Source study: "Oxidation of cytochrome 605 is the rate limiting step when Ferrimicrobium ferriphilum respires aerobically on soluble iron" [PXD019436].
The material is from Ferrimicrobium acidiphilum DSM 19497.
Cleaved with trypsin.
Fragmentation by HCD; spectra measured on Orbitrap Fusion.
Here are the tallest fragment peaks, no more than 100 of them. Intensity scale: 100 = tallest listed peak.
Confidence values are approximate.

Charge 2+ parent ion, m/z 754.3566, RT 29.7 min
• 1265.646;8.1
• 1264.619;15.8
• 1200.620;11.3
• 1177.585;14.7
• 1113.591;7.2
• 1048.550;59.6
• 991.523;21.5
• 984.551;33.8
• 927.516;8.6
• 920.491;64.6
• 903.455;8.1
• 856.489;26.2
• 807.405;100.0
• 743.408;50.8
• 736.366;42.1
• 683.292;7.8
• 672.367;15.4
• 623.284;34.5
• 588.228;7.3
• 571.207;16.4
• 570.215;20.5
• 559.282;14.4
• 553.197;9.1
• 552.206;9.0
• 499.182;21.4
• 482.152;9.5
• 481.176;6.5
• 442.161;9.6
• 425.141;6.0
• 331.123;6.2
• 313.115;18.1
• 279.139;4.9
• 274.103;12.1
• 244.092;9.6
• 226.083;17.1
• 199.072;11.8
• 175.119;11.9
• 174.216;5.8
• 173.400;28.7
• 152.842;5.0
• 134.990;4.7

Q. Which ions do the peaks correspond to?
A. 175.119 = y1 | 623.284 = y5 | 736.366 = y6 | 807.405 = y7 | 920.491 = y8 | 991.523 = y9 | 1048.550 = y10 | 1177.585 = y11 | 1264.619 = y12 | 244.092 = b2 | 331.123 = b3 | 588.228 = b6 | 559.282 = y5-CH4SO | 672.367 = y6-CH4SO | 743.408 = y7-CH4SO | 856.489 = y8-CH4SO | 903.455 = y8-NH3 | 984.551 = y10-CH4SO | 1113.591 = y11-CH4SO | 1200.620 = y12-CH4SO | 226.083 = b2-H2O | 313.115 = b3-H2O | 442.161 = b4-H2O | 499.182 = b5-H2O | 570.215 = b6-H2O | 571.207 = b6-NH3 | 683.292 = b7-H2O | 274.103 = int. SEG

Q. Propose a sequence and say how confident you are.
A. ENSEGAIALSM(ox)VDR 99%

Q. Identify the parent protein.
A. Elongation factor Ts (tsf, A0A0D8FVW0), residues 56 to 69.

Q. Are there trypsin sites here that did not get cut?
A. No missed cleavages.

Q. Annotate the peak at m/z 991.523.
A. What appears at m/z 991.523 is y9, namely the last 9 residues (AIALSMVDR), charge 1+.